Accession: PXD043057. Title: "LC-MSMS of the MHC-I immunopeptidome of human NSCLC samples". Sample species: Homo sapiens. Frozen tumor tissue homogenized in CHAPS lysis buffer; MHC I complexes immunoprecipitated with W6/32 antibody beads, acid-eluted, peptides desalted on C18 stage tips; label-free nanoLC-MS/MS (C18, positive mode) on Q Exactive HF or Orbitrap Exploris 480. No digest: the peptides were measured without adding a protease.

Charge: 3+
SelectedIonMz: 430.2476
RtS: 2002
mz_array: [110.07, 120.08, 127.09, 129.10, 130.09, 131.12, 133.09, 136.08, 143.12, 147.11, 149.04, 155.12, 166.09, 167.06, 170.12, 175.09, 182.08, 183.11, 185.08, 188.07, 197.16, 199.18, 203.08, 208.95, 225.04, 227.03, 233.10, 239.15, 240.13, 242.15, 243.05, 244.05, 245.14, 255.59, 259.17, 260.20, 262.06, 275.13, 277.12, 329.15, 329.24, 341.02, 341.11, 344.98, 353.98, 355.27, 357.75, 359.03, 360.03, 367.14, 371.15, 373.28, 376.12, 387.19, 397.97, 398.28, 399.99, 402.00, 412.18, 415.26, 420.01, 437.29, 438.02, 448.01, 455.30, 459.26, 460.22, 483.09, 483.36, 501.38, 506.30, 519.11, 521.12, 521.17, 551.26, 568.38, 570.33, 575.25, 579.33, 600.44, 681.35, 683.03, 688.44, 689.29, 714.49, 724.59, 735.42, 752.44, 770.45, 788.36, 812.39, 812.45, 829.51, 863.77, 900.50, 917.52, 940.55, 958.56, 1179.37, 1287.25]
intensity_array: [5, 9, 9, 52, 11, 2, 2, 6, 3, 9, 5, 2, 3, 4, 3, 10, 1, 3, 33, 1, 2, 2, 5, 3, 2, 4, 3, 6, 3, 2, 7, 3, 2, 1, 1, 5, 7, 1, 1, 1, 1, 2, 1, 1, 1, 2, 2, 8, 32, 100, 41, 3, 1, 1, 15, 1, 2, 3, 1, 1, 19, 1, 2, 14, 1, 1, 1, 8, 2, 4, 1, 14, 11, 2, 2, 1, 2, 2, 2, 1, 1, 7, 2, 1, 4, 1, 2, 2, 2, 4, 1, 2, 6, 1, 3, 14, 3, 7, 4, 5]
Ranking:
1. KAMEDGGVKLLK (good, 90%)
Molecular formula: C56H101N15O17S; Monoisotopic mass: 1287.7221 Da; Mass error: -0.8 ppm; Explained intensity: 20%; Protein's organism: Homo sapiens; Precursor neutral mass: 1287.721 Da
Peak identities: 147.11 y1 | 260.20 y2 | 373.28 y3 | 501.38 y4 | 600.44 y5 | 329.24 y6++ | 714.49 y7 | 357.75 y7++ | 829.51 y8 | 415.26 y8++ | 958.56 y9 | 460.22 b4 | 575.25 b5 | 689.29 b7 | 788.36 b8 | 129.10 y1-H2O | 130.09 y1-NH3 | 355.27 y3-H2O | 483.36 y4-H2O | 940.55 y9-H2O | 183.11 b2-NH3